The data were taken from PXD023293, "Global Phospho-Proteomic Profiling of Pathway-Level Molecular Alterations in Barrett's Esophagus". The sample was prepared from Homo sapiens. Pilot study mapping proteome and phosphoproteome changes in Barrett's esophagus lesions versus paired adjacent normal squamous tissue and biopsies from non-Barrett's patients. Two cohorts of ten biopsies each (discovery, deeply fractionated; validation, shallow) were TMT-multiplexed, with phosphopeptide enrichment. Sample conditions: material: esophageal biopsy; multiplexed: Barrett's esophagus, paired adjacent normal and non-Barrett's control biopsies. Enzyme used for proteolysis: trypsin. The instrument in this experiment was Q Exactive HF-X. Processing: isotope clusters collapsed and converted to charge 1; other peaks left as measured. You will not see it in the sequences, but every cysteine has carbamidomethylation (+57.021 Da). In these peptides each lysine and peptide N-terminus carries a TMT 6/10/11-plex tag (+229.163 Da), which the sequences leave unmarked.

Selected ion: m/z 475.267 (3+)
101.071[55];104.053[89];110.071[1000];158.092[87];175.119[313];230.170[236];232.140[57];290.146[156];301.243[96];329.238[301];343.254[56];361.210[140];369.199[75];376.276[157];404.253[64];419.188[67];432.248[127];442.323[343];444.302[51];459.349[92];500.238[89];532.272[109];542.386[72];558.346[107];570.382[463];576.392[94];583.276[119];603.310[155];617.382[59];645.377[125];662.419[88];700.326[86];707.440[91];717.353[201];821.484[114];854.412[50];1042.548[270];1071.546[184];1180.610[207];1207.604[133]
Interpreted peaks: 175.119 y1, 290.146 y2, 419.188 y3, 532.272 y4, 603.310 y5, 717.353 y6, 854.412 y7, 329.238 b1, 442.323 b2, 570.382 b3, 707.440 b4, 821.484 b5, 158.092 y1-NH3, 700.326 y6-NH3, 301.243 a1, 542.386 a3, 101.071 imm. Q, 110.071 imm. H, 230.170 tag ion
Call: VIQHNALEDR
Confidence in the match: 99%
Competing matches: none close
PTMs: only the fixed ones | Formula: C58[13C]4H103N18[15N]O19 | Share of listed intensity explained: 63% | Cleavages seen: 9 of 9 | Source protein: Dynamin-like GTPase OPA1, mitochondrial (OPA1, O60313) | Organism: Homo sapiens | Order taken from the database: none